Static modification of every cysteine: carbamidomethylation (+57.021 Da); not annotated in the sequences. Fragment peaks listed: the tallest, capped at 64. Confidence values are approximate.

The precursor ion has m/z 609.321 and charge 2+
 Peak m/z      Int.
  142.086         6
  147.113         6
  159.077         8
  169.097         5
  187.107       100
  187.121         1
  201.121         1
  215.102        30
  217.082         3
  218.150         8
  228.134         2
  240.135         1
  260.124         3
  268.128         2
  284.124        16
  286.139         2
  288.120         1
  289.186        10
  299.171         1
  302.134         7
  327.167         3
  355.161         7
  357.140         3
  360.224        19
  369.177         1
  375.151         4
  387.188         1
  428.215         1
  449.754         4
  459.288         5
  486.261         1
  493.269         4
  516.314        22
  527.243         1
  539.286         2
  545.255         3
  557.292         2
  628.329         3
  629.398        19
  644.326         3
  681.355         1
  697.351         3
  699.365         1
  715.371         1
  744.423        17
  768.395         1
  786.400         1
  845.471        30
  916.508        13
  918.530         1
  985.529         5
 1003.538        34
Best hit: DVSATDLGVAAAK (very strong)
Elemental formula: C51H88N14O20 | Calculated monoisotopic mass: 1216.6299 Da | Explained intensity: 89% | Bond coverage: 11 of 12 | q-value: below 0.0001 | Residues whose order the peaks leave open: D1-V2
Explained peaks:
147.113 → y1
218.150 → y2
289.186 → y3
360.224 → y4
459.288 → y5
516.314 → y6
629.398 → y7
744.423 → y8
845.471 → y9
916.508 → y10
1003.538 → y11
215.102 → b2
302.134 → b3
201.121 → y2-NH3
449.754 → y10-H2O++
985.529 → y11-H2O
493.269 → y11-H2O++
284.124 → b3-H2O
355.161 → b4-H2O
187.107 → a2
159.077 → internal SA
217.082 → internal TD
228.134 → internal GVA
260.124 → internal SAT
286.139 → internal DLG
288.120 → internal ATD
299.171 → internal GVAA
375.151 → internal SATD
387.188 → internal TDLG

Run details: Recorded for this sample: organism: Bdellovibrio bacteriovorus; material: cells; extract: whole cell extract; method: Q Exactive, HCD, 120 min gradient. The protease used was trypsin. How were the ions fragmented? By HCD.